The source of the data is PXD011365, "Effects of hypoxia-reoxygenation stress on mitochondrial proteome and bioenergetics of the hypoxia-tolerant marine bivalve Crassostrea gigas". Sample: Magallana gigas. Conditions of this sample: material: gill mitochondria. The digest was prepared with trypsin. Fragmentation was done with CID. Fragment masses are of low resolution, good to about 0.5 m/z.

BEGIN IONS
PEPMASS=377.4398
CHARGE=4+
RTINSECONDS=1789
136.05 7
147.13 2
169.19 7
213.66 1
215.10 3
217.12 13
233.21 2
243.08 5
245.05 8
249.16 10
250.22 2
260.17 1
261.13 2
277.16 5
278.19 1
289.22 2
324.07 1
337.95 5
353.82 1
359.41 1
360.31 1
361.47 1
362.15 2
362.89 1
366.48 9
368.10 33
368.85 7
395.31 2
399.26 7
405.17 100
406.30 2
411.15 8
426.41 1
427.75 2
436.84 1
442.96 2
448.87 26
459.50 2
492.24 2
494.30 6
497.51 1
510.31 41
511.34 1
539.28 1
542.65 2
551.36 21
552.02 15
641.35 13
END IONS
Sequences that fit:
- YLEPSKDFTHNR (0.99)
Modified residues: none | Chemical formula: C67H99N19O21 | Calculated mass: 1505.7263 Da | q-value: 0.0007 | Measured neutral mass: 1505.730 Da | Order taken from the database: P4-D7, F8-R12
Explained peaks:
249.16: a_2
277.16: b_2
337.95: y_5^2+
368.10: y_9^3+
411.15: y_10^3+
448.87: y_11^3+
510.31: y_4-NH3
511.34: y_4-NH3 isotope
551.36: y_9^2+